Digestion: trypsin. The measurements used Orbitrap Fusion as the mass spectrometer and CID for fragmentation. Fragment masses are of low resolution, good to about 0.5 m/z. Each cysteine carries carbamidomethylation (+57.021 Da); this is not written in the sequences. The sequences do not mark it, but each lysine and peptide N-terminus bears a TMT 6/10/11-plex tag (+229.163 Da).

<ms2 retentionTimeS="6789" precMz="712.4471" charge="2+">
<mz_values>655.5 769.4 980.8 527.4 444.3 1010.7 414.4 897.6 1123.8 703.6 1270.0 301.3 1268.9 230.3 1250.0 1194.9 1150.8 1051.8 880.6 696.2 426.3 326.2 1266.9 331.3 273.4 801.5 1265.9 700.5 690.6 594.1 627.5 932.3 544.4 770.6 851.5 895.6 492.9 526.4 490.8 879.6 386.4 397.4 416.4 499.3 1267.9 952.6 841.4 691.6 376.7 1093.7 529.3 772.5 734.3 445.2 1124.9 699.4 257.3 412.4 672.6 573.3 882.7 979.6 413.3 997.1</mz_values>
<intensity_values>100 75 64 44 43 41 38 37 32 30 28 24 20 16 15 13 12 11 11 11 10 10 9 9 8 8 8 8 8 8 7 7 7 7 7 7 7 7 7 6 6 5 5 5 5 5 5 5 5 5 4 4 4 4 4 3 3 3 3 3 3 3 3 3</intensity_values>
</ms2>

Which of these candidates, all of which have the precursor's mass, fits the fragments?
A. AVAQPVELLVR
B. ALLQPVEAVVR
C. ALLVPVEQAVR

It's B: ALLQPVEAVVR.

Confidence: 0.99
Ions assigned:
| m/z | ion |
|---|---|
| 444.3 | y4 |
| 573.3 | y5 |
| 672.6 | y6 |
| 769.4 | y7 |
| 897.6 | y8 |
| 1010.7 | y9 |
| 1123.8 | y10 |
| 301.3 | b1 |
| 414.4 | b2 |
| 527.4 | b3 |
| 655.5 | b4 |
| 851.5 | b6 |
| 980.8 | b7 |
| 1051.8 | b8 |
| 1150.8 | b9 |
| 1250.0 | b10 |
| 257.3 | y2-NH3 |
| 426.3 | y4-H2O |
| 879.6 | y8-H2O |
| 880.6 | y8-NH3 |
| 273.4 | a1 |
| 386.4 | a2 |
| 499.3 | a3 |
| 627.5 | a4 |
| 703.6 | p-H2O 2+ |
| 445.2 | y4 iso1 |
| 770.6 | y7 iso1 |
| 1124.9 | y10 iso1 |